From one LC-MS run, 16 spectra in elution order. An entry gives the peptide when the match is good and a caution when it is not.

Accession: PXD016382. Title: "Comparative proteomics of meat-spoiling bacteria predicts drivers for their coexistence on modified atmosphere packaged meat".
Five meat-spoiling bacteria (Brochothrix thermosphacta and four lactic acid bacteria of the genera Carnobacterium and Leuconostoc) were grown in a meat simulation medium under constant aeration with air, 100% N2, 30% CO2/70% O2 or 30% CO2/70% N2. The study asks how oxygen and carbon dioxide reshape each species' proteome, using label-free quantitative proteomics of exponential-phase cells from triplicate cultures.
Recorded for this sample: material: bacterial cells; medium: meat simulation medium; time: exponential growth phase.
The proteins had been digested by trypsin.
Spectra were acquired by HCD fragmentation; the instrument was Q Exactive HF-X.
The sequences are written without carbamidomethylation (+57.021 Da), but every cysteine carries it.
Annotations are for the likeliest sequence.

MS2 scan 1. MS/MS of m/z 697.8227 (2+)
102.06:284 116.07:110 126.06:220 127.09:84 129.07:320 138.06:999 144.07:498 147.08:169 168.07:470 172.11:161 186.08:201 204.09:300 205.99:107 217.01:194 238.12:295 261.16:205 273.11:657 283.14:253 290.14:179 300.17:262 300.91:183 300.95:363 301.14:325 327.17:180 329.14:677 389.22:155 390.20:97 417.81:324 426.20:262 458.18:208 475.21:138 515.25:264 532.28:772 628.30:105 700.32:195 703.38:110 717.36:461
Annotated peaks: none
ID: unassigned
Precursor neutral mass: 1393.631 Da

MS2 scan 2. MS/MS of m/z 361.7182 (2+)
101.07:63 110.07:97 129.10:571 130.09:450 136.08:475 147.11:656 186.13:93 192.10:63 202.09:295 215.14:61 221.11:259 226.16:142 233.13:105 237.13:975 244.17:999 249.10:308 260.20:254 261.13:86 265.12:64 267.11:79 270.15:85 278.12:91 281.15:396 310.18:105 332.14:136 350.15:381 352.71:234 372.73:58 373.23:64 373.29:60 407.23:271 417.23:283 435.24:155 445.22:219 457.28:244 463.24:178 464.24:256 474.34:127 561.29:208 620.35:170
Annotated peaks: none
ID: not identified
Precursor neutral mass: 721.422 Da

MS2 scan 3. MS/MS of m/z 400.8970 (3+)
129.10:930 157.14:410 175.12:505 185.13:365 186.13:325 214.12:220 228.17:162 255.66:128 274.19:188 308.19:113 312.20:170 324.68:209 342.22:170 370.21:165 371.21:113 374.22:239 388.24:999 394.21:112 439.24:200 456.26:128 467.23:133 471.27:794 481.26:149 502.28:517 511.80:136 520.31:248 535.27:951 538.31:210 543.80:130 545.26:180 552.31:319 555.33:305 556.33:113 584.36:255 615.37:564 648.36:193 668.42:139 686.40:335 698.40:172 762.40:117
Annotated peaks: none
ID: no reliable match
Precursor neutral mass: 1199.669 Da

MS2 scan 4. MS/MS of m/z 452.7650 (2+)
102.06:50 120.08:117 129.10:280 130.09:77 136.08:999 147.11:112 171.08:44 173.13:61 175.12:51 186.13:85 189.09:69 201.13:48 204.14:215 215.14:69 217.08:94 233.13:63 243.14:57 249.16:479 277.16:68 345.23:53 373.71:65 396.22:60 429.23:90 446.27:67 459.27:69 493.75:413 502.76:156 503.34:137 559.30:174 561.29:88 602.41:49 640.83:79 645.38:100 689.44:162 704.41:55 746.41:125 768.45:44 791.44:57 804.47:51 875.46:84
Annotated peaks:
mz,ion
147.11,y(1) +K
704.41,y(7)
791.44,y(8) +S
396.22,y(8)^2
201.13,b(2) +LS
129.10,y(1)-H2O
130.09,y(1)-NH3
173.13,a(2)
ID: LSTNGATLK (tentative, 60%); or something unlisted (tentative, 40%)
Precursor neutral mass: 903.515 Da

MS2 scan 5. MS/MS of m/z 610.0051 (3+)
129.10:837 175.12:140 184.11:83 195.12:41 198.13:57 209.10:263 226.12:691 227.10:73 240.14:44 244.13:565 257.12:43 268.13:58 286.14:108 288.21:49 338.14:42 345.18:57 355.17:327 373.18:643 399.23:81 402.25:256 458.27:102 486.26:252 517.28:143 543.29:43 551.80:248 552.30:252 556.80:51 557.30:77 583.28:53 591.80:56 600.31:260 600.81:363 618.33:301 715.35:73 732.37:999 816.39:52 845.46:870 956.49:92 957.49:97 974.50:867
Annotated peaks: none
ID: unknown
Precursor neutral mass: 1826.993 Da

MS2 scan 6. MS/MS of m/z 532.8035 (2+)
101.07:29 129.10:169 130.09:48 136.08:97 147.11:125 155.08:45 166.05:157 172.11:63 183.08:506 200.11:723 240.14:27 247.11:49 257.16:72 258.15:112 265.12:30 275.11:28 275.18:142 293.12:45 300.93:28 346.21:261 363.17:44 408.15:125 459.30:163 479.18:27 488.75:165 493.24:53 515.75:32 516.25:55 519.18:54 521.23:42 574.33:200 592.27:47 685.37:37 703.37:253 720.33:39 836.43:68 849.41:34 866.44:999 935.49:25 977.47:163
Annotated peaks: none
ID: no peptide assigned
Precursor neutral mass: 1063.592 Da

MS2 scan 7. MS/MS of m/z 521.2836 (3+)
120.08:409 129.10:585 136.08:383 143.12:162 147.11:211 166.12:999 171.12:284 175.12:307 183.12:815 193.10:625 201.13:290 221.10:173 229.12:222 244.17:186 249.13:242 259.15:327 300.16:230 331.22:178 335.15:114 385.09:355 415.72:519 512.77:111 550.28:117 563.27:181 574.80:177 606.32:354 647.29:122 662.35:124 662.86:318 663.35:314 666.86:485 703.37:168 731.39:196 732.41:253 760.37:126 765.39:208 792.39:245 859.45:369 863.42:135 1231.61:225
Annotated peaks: none
ID: none found
Precursor neutral mass: 1560.829 Da

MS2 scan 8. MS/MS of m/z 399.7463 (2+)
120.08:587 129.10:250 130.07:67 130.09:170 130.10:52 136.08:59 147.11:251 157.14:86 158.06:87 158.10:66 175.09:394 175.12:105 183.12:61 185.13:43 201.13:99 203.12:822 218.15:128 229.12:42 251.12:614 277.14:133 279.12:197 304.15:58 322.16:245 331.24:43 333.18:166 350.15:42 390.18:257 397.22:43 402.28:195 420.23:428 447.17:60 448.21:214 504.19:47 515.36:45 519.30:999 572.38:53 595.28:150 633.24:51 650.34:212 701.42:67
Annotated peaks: none
ID: none found
Precursor neutral mass: 797.478 Da

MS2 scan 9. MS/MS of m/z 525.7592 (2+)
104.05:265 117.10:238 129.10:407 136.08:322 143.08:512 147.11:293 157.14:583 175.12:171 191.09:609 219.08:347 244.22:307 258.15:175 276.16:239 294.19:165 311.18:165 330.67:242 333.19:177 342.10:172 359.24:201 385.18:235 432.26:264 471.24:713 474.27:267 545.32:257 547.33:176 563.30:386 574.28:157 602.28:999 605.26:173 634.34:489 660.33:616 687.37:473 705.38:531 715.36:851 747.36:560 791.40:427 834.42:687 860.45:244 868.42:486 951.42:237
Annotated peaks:
mz,ion
147.11,y(1) +K
294.19,y(2) +F
547.33,y(5) +GPV
791.40,y(7) +DE
129.10,y(1)-H2O
ID: VCDEGPVFK (fairly confident, 90%)
Formula: C46H71N11O15S | Cleavages seen: 4 of 8 | Precursor neutral mass: 1049.504 Da
Further peaks fit a co-eluting peptide: RGQEMIISPTADEK [z=3] - y(2) 276.16, b(4) 471.24, b(5) 602.28, y(6) 660.33, b(6) 715.36, y(7) 747.36, y(8) 860.45

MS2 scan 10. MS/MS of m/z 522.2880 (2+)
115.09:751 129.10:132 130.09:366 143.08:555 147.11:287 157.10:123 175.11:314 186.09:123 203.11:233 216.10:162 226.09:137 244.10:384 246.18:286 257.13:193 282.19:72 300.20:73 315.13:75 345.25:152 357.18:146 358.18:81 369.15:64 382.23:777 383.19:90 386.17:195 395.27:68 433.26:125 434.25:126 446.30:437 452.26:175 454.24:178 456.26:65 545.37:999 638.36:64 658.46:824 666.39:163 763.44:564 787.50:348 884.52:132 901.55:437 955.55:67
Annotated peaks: none
ID: unidentified
Precursor neutral mass: 1042.561 Da

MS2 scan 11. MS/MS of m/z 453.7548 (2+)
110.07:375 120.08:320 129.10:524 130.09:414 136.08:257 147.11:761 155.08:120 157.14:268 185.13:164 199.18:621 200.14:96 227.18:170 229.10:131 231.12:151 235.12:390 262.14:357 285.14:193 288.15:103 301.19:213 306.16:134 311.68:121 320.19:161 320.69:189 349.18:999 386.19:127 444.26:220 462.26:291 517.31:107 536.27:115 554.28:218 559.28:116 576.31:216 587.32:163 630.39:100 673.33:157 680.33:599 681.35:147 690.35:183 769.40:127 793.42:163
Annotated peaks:
mz,ion
147.11,y(1) +K
680.33,y(5)
793.42,y(6) +L
227.18,b(2) +LL
130.09,y(1)-NH3
199.18,a(2)
120.08,imm(F)
ID: LLFEEQK (doubtful, 35%); or something unlisted (leaning, 65%)
Precursor neutral mass: 905.495 Da

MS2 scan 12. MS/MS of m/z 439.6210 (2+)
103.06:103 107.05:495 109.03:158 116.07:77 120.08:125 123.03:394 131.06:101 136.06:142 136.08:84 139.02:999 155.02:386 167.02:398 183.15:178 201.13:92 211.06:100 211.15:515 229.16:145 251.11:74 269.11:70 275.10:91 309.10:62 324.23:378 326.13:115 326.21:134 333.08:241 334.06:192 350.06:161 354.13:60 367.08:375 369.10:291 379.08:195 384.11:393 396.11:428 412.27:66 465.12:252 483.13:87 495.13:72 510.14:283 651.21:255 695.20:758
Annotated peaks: none
ID: unassigned
Precursor neutral mass: 877.227 Da

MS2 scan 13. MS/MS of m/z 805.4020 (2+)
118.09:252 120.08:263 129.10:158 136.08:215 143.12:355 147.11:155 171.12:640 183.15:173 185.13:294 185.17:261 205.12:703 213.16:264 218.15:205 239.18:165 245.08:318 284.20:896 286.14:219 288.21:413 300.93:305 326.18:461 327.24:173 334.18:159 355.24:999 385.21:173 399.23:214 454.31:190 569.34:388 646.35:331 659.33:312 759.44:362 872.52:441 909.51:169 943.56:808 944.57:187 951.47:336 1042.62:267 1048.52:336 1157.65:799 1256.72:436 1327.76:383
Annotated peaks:
mz,ion
118.09,y(1) +V
205.12,y(2) +S
659.33,y(6)
334.18,b(3) +YGI
951.47,b(8)
1048.52,b(9) +P
120.08,imm(F)
136.08,imm(Y)
ID: YGIFNQLDPIDESV (fairly confident, 90%)
Formula: C73H108N16O25 | Cleavages seen: 5 of 13 | From protein: PTS system trehalose-specific EIIBC component (treP, A0AAW9K8C0) | Precursor neutral mass: 1608.789 Da
Further peaks fit a co-eluting peptide: AVIAVDVAILDEAIAK [z=2] - y(1) 147.11, b(2) 171.12, y(2) 218.15, b(3) 284.20, b(4) 355.24, b(6) 569.34, y(6) 646.35, y(7) 759.44, y(8) 872.52, y(9) 943.56, y(10) 1042.62, y(11) 1157.65, y(12) 1256.72, y(13) 1327.76

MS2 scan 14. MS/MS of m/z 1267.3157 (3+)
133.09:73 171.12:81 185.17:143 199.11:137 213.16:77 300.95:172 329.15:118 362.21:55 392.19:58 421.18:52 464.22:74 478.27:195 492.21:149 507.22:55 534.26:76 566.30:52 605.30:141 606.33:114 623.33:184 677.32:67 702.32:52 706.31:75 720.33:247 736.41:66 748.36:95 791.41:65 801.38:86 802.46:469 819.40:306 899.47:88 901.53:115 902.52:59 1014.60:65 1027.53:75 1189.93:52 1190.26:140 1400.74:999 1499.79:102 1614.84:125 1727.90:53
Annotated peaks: none
ID: unassigned
Precursor neutral mass: 3798.925 Da

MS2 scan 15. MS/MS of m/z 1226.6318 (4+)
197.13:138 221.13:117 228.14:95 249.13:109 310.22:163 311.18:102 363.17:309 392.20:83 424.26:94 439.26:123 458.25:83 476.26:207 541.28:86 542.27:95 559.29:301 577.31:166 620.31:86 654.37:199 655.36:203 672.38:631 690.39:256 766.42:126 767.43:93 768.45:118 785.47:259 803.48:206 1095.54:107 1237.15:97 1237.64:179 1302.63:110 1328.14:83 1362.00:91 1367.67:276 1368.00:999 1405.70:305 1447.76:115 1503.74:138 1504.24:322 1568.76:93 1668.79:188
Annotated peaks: none
ID: no peptide assigned
Precursor neutral mass: 4902.498 Da

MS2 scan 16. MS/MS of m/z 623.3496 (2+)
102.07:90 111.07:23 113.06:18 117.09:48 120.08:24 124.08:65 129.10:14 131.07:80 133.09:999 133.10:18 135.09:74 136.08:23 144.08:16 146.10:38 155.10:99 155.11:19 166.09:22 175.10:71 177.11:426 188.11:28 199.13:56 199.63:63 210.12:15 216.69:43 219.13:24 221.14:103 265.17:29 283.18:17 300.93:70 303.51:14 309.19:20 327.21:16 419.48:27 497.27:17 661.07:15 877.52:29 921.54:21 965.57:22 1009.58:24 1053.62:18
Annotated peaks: none
ID: no peptide assigned
Precursor neutral mass: 1244.685 Da